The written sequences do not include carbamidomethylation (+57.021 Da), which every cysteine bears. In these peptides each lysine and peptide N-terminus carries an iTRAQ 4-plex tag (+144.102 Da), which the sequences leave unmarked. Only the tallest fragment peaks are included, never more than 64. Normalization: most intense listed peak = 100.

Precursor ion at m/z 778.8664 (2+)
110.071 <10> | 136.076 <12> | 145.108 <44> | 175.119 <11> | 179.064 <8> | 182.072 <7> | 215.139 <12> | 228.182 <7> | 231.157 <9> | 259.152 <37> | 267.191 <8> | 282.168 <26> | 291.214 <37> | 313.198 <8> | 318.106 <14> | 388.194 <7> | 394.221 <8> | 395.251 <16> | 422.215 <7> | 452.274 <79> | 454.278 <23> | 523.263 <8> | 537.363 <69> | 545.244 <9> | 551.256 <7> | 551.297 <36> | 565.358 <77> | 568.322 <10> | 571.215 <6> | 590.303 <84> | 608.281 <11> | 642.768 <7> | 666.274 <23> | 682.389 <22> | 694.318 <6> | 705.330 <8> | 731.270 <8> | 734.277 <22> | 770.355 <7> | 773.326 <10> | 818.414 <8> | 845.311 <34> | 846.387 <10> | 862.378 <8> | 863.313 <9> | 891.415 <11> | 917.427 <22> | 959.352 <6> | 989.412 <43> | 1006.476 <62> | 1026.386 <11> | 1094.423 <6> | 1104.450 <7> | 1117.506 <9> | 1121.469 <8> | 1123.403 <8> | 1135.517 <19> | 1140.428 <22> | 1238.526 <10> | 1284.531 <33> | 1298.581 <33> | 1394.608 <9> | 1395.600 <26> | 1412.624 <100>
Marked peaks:
291.214: y(1)
454.278: y(2)
568.322: y(3)
705.330: y(4)
818.414: y(5)
1006.476: y(7)
1135.517: y(8)
1298.581: y(9)
259.152: b(1)
422.215: b(2)
551.256: b(3)
608.281: b(4)
989.412: b(7)
551.297: y(3)-NH3
1117.506: y(8)-H2O
231.157: a(1)
394.221: a(2)
523.263: a(3)
770.355: prec-NH3 2+
136.076: immonium Y
145.108: intact tag
Sequence: NYEGMIDNYK plus a sodium ion in place of a proton (+21.982 Da), site not determined
Reliability: 90%
Precursor neutral mass: 1555.718 Da

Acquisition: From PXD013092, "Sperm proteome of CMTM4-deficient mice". The biological material was derived from Mus musculus. Sample conditions: material: sperm; itraq mix: Cmtm4 knockout and wild type. The digest was prepared with trypsin. Recorded on Q Exactive.